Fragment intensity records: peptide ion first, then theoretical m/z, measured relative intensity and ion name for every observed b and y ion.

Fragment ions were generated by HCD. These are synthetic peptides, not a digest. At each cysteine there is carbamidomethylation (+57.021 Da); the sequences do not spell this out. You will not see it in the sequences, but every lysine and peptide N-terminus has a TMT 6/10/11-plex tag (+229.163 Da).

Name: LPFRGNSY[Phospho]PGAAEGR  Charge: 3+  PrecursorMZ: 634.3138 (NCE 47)
[343.254, 100] = b1+
[232.140, 95] = y2+
[657.331, 66] = y7+
[175.119, 50] = y1+
[560.279, 31] = y6+
[587.375, 18] = b3+
[432.220, 15] = y4+
[361.183, 13] = y3+
[501.290, 13] = b7++
[503.257, 13] = y5+
[372.242, 10] = b4++
[457.774, 9] = b6++
[699.842, 8] = b10++
[329.169, 7] = y7++
[440.307, 6] = b2+
[622.805, 5] = b8++
[735.361, 4] = b11++
[987.393, 4] = y9+
[400.753, 3] = b5++
[671.331, 3] = b9++
[1158.458, 3] = y11+
[779.844, 2] = y14++
[900.361, 2] = y8+
[1101.436, 2] = y10+
[914.541, 1] = b6+

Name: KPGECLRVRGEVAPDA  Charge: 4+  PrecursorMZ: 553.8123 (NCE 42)
[581.003, 100] = b11+++
[302.135, 94] = y3+
[294.218, 61] = b1++
[614.026, 39] = b12+++
[435.776, 26] = b4++
[572.333, 26] = b6++
[587.428, 20] = b1+
[637.705, 16] = b13+++
[813.407, 16] = y15++
[205.082, 14] = y2+
[515.791, 13] = b5++
[537.989, 12] = b10+++
[518.982, 10] = b9+++
[814.405, 9] = y8+
[373.172, 7] = y4+
[433.925, 7] = b7+++
[371.255, 6] = b3++
[708.398, 6] = b15+++
[871.001, 6] = b11++
[591.833, 4] = y11++
[671.848, 4] = y12++
[913.474, 4] = y9+
[466.948, 3] = b8+++

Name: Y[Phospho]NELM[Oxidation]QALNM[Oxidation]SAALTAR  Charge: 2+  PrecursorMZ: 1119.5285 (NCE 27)
[175.119, 100] = y1+
[829.369, 89] = b4+
[347.204, 82] = y3+
[1063.556, 78] = y10+
[950.472, 72] = y9+
[716.285, 69] = b3+
[976.405, 61] = b5+
[1104.463, 61] = b6+
[1288.585, 55] = b8+
[1134.594, 54] = y11+
[1175.500, 52] = b7+
[460.288, 51] = y4+
[689.394, 49] = y7+
[473.200, 48] = b1+
[587.243, 46] = b2+
[1262.652, 46] = y12+
[531.325, 44] = y5+
[246.156, 42] = y2+
[602.362, 39] = y6+
[1522.772, 33] = y14+
[836.429, 32] = y8+
[1409.688, 25] = y13+
[1402.628, 24] = b9+

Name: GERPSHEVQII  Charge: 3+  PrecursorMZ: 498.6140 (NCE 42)
[511.764, 100] = b7++
[447.243, 39] = b6++
[561.299, 24] = b8++
[625.328, 14] = b9++
[132.102, 9] = y1+
[245.186, 3] = y2+
[378.714, 3] = b5++
[416.234, 3] = b2+
[572.335, 2] = b3+
[1022.522, 2] = b7+
[286.671, 1] = b3++
[369.711, 1] = y6++
[756.420, 1] = b5+
[1121.590, 1] = b8+

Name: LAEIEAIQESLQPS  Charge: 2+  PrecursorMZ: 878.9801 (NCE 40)
[856.498, 100] = b6+
[785.461, 76] = b5+
[203.103, 50] = y2+
[543.334, 42] = b3+
[656.418, 30] = b4+
[969.582, 29] = b7+
[343.254, 10] = b1+
[414.291, 10] = b2+
[1097.640, 6] = b8+
[106.050, 4] = y1+
[1226.683, 4] = b9+
[1313.715, 1] = b10+

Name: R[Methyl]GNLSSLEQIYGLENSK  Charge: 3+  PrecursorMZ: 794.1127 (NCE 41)
[550.817, 100] = b8++
[614.846, 92] = b9++
[577.351, 52] = y3+
[876.499, 40] = y6+
[706.393, 39] = y4+
[463.308, 38] = y2+
[1100.626, 38] = b8+
[429.753, 34] = b6++
[486.295, 29] = b7++
[376.276, 28] = y1+
[1039.562, 28] = y7+
[858.500, 23] = b6+
[1228.685, 17] = b9+
[386.237, 13] = b5++
[671.388, 10] = b10++
[971.584, 10] = b7+
[819.477, 9] = y5+
[400.287, 4] = b1+
[771.467, 4] = b5+
[286.179, 3] = b3++
[571.351, 3] = b3+
[781.430, 3] = b12++
[1152.646, 3] = y8+
[342.721, 2] = b4++

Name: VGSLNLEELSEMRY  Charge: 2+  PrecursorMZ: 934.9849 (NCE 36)
[329.239, 100] = b1+
[469.223, 98] = y3+
[700.419, 61] = b5+
[473.292, 59] = b3+
[386.260, 37] = b2+
[1071.588, 34] = b8+
[942.546, 32] = b7+
[798.381, 31] = y6+
[586.376, 30] = b4+
[813.503, 27] = b6+
[927.424, 22] = y7+
[844.448, 21] = b13++
[338.182, 14] = y2+
[685.297, 11] = y5+
[1184.672, 10] = b9+
[1056.467, 9] = y8+
[1169.551, 8] = y9+
[1283.594, 8] = y10+
[182.081, 6] = y1+
[598.265, 6] = y4+
[1540.731, 6] = y13+
[1271.704, 4] = b10+
[1400.747, 4] = b11+
[1396.678, 2] = y11+
[1483.710, 2] = y12+

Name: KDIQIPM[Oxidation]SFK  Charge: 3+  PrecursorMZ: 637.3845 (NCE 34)
[472.302, 100] = b4++
[528.845, 71] = b5++
[427.736, 33] = y5++
[351.731, 30] = b2++
[610.376, 21] = y3+
[854.464, 16] = y5+
[408.273, 12] = b3++
[943.598, 11] = b4+
[1056.682, 9] = b5+
[376.276, 8] = y1+
[523.344, 7] = y2+
[577.371, 3] = b6++
[702.455, 3] = b2+
[757.412, 3] = y4+
[379.209, 2] = y4++
[484.278, 2] = y6++
[650.889, 2] = b7++
[694.405, 2] = b8++
[815.539, 2] = b3+

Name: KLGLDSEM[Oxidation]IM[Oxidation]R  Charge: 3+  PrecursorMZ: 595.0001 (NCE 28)
[493.326, 100] = b5++
[601.363, 24] = b7++
[175.119, 17] = y1+
[350.760, 14] = b2++
[294.218, 12] = b1++
[379.270, 12] = b3++
[435.812, 12] = b4++
[674.881, 12] = b8++
[731.423, 8] = b9++
[798.348, 7] = y6+
[536.842, 5] = b6++
[804.941, 3] = b10++
[582.274, 2] = y4+

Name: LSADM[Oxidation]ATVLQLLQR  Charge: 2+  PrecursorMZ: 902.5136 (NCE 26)
[616.350, 100] = b4+
[343.254, 75] = b1+
[1188.677, 50] = y10+
[175.119, 25] = y1+
[1461.773, 25] = y13+